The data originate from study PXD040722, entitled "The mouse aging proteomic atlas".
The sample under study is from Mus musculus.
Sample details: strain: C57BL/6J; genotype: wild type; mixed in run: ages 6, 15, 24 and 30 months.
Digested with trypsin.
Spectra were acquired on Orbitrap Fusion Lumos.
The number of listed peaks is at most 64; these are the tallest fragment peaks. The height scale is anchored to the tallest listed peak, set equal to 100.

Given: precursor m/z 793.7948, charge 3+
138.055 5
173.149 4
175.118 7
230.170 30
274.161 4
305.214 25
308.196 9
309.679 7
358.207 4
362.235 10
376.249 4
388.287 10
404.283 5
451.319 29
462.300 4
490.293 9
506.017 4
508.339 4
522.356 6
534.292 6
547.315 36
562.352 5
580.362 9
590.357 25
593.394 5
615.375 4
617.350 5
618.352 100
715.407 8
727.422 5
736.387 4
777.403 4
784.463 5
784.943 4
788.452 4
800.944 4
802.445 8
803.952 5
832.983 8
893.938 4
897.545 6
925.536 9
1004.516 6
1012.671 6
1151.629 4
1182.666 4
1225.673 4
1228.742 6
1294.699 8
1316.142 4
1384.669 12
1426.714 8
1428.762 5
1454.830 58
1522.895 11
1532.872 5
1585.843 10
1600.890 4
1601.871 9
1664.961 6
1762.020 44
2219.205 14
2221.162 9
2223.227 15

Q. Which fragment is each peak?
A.
- y_1 +K[TMTpro], 451.32
- y_2 +E, 580.36
- y_3 +K[TMTpro], 1012.67
- y_5 +SE, 1228.74
- y_7 +PE, 1454.83
- y_8^2 +L, 784.46
- y_9 +P, 1664.96
- y_9^2, 832.98
- y_10 +P, 1762.02
- b_1 +[TMTpro]-G, 362.24
- b_2 +Q, 490.29
- b_3 +G, 547.32
- b_4 +A, 618.35
- b_5 +P, 715.41
- b_7 +PL, 925.54
- b_9 +PE, 1151.63
- y_2-H2O, 562.35
- a_2, 462.30
- a_4, 590.36
- a_7, 897.55
- int(PPL), 308.20
- int(PPLPE), 534.29
- int(PESEK[TMTpro]E), 1004.52
- whole tag, 305.21

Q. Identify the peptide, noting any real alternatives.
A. [TMTpro]-GQGAPPLPESEK[TMTpro]EK[TMTpro]
Confidence: 99%

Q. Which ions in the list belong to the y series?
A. y1, y2, y3, y5, y7, y8, y9 and y10.